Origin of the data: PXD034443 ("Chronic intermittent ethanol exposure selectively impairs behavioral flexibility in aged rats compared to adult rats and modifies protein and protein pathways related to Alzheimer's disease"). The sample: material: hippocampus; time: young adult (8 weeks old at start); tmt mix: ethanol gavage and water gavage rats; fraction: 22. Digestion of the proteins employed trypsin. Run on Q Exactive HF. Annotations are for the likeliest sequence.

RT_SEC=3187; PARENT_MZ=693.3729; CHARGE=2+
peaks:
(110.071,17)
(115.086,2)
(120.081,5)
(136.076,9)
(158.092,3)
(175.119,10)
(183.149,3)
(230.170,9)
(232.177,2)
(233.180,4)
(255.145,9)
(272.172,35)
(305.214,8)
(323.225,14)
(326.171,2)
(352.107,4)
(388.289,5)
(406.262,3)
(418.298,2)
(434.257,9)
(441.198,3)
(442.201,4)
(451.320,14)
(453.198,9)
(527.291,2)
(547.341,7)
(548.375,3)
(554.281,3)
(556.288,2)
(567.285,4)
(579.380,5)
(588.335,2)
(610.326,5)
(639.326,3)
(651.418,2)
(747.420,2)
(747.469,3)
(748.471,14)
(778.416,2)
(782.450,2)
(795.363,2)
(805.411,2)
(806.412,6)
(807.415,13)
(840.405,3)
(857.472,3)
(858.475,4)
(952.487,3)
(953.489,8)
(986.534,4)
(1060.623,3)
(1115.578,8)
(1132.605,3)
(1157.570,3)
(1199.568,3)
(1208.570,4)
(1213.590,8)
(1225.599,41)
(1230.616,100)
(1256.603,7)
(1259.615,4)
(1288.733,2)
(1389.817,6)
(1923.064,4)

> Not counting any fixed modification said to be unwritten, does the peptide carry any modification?
Yes: a TMTpro tag on the N-terminus.

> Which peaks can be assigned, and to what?
175.12 y1; 272.17 y2; 952.49 y7; 434.26 b1; 547.34 b2; 857.47 b4; 158.09 y1-NH3; 255.15 y2-NH3; 406.26 a1; 120.08 imm. F; 136.08 imm. Y; 305.21 whole tag

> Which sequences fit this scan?
  (+304.21)-EIFYQEPR | secure, 98%

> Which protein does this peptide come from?
Proline-rich protein 3 (Prr3, Q6MG07), residues 119 to 126.

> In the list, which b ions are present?
b1, b2 and b4.